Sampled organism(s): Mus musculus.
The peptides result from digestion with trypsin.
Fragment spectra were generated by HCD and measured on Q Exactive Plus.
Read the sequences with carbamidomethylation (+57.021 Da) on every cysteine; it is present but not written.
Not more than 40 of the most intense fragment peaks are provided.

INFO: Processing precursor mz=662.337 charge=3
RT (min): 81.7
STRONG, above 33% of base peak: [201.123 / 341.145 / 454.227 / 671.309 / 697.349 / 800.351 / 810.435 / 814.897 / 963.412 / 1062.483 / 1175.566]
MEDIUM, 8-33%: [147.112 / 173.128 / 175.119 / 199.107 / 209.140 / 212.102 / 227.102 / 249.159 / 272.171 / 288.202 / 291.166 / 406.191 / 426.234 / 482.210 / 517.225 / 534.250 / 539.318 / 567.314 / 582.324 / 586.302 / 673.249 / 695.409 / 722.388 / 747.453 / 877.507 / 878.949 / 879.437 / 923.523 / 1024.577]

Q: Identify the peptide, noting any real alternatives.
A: DIKPENLLVYEHQDGSK
Confidence: 99%

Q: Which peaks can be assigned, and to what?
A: 147.112 = y1, 199.107 = internal PE-CO, 201.123 = a2, 227.102 = internal PE, 291.166 = y3, 341.145 = internal PEN, 406.191 = y4, 454.227 = internal PENL, 482.210 = y8++, 517.225 = y5-NH3, 534.250 = y5, 567.314 = internal PENLL, 586.302 = y15+++, 671.309 = y6, 697.349 = b6, 800.351 = y7, 810.435 = b7, 814.897 = y14++, 878.949 = y15++, 923.523 = b8, 963.412 = y8, 1062.483 = y9, 1175.566 = y10